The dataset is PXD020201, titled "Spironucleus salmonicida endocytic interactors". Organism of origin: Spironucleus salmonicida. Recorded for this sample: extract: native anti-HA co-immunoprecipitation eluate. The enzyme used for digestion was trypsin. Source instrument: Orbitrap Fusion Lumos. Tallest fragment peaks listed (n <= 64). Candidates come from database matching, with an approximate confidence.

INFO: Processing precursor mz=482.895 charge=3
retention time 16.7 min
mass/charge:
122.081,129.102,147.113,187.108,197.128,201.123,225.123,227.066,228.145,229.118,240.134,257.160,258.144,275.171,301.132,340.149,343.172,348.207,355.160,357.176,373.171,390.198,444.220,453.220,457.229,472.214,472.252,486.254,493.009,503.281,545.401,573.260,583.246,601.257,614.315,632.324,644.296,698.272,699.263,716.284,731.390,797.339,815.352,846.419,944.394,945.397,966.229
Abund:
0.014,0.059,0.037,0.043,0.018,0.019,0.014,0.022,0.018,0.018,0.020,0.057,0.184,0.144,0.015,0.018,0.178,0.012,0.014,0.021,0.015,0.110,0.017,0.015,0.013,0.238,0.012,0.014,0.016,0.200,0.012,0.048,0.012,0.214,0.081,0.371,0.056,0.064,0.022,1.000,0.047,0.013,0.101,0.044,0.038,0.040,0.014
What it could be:
- RADEEDVELDQK (prob. 99%)
Mods: none
Formula: C58H95N17O26
Calculated monoisotopic mass: 1445.6634 Da
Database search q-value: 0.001
Species: Spironucleus salmonicida
Residues whose order the peaks leave open: R1-A2
Fragment assignments:
y1-H2O 129.102
y1 147.113
internal-VE-CO 201.123
b2 228.145
internal-VE 229.118
y2-H2O 257.160
y2-NH3 258.144
y2 275.171
b5^2 301.132
b3 343.172
internal-LDQ 357.176
y3-NH3 373.171
y3 390.198
a4 444.220
internal-DVEL 457.229
b4 472.214
y4-NH3 486.254
y4 503.281
a5 573.260
b5-H2O 583.246
b5 601.257
y5-H2O 614.315
y5 632.324
b6-H2O 698.272
b6-NH3 699.263
b6 716.284
y6 731.390
b7-H2O 797.339
b7 815.352
y7 846.419
b8 944.394
b8 iso1 945.397